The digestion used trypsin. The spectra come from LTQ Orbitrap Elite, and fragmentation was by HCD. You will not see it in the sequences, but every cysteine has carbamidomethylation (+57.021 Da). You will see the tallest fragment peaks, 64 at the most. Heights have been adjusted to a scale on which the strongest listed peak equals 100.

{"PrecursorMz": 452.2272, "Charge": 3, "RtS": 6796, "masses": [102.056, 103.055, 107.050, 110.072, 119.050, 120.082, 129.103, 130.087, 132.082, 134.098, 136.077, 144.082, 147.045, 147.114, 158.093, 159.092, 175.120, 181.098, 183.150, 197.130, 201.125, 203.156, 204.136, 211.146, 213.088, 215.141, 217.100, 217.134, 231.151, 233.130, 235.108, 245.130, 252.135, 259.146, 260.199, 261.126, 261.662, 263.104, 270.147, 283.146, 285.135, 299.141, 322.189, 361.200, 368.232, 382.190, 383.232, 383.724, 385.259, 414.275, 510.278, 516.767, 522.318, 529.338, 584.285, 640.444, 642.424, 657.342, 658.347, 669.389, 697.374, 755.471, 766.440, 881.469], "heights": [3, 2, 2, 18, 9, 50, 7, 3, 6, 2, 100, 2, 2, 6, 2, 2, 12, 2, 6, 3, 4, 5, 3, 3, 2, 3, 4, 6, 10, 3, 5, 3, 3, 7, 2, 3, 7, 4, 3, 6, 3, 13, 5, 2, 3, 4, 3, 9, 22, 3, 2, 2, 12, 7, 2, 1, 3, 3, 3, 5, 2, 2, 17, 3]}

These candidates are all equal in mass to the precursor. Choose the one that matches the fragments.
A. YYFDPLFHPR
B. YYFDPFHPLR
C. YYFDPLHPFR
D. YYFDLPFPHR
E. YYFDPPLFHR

It is B, YYFDPFHPLR. Tally of matched b and y ions: 5 for A, 8 for B, 6 for C, 4 for D and 5 for E.

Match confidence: 99%
Fragment ions: 136.077: imm Y, 120.082: imm F, 385.259: y3, 110.072: imm H, 766.440: y6, 299.141: a2, 175.120: y1, 522.318: y4, 383.724: y6^2, 261.662: y4^2, 217.134: internal PF-CO, 183.150: internal PL-CO, 235.108: internal FD-CO, 669.389: y5, 263.104: internal FD, 382.190: internal PFH, 245.130: internal PF, 881.469: y7, 368.232: y3-NH3, 211.146: internal PL, 285.135: internal FH, 213.088: internal DP, 158.093: y1-NH3